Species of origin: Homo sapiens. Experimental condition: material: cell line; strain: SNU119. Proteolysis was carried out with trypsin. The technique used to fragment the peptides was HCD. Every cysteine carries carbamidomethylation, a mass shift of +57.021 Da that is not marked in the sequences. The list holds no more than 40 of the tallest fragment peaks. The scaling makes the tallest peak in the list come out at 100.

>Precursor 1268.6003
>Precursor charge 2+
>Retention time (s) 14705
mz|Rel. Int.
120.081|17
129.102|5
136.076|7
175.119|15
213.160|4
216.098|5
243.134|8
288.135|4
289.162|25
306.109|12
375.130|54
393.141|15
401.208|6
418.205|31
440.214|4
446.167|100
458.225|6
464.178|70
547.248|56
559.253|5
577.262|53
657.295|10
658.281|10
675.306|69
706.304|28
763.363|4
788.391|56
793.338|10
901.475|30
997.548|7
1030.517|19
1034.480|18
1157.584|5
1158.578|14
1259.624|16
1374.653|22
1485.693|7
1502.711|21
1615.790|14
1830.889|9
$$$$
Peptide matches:
1. [Carbamyl]-DFSALESQLQDTQELLQEENR (confidence 0.99)
Mass error: +5.3 ppm
Protein match: Myosin-9 (MYH9, P35579)
Protein positions: 1302-1322
Measured neutral mass: 2535.186 Da
Fragment annotation: 446.167 is b4-18 | 464.178 is b4 | 675.306 is y5 | 547.248 is y4 | 788.391 is y6 | 375.130 is b3-18 | 577.262 is b5 | 418.205 is y3 | 901.475 is y7 | 706.304 is b6 | 289.162 is y2 | 1374.653 is y11 | 1502.711 is y12 | 1030.517 is y8 | 1034.480 is b9 | 120.081 is imm. F | 1259.624 is y10 | 175.119 is y1 | 393.141 is b3 | 1615.790 is y13 | 1158.578 is y9 | 306.109 is b2 | 658.281 is y5-17 | 657.295 is y5-18 | 793.338 is b7 | 1830.889 is y15 | 243.134 is internal LE | 1485.693 is y12-17 | 458.225 is internal LESQ | 559.253 is b5-18 | 216.098 is internal SQ